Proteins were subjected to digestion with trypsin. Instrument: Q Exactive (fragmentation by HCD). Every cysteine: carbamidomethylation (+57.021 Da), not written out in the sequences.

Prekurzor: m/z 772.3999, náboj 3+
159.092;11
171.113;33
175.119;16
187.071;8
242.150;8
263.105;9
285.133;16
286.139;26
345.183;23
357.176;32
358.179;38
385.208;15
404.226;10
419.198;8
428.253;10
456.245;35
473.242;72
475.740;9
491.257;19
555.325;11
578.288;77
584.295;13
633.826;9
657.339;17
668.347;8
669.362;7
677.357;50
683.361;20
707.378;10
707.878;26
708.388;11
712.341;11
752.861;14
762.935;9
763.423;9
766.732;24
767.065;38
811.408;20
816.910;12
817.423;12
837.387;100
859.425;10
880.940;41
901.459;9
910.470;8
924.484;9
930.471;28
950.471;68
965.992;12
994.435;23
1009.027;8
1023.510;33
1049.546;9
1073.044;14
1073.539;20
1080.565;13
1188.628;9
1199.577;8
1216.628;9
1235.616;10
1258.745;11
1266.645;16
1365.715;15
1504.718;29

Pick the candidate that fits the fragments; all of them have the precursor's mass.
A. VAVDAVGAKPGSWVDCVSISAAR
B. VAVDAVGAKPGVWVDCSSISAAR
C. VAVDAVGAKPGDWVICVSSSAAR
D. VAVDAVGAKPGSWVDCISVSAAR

The answer is C, VAVDAVGAKPGDWVICVSSSAAR. Matching b and y ions: 15 for A, 14 for B, 26 for C and 15 for D.

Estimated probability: 99%
Fragment annotation: 159.092 -> imm. W, 171.113 -> b2, 175.119 -> y1, 187.071 -> int(DA), 286.139 -> int(AVD), 357.176 -> int(AVDA), 385.208 -> b4, 404.226 -> y4, 419.198 -> y8(2+), 428.253 -> a5, 456.245 -> b5, 473.242 -> y5-H2O, 475.740 -> y9(2+), 491.257 -> y5, 578.288 -> y6, 633.826 -> b13(2+), 677.357 -> y7, 752.861 -> y14(2+), 811.408 -> b16-NH3(2+), 816.910 -> y15(2+), 837.387 -> y8, 880.940 -> y17(2+), 930.471 -> y18(2+), 950.471 -> y9, 965.992 -> y19(2+), 1023.510 -> y20(2+), 1049.546 -> y10, 1073.044 -> y21(2+), 1073.539 -> y21(2+)+i, 1080.565 -> b12, 1235.616 -> y11, 1266.645 -> b13, 1365.715 -> b14, 1504.718 -> y14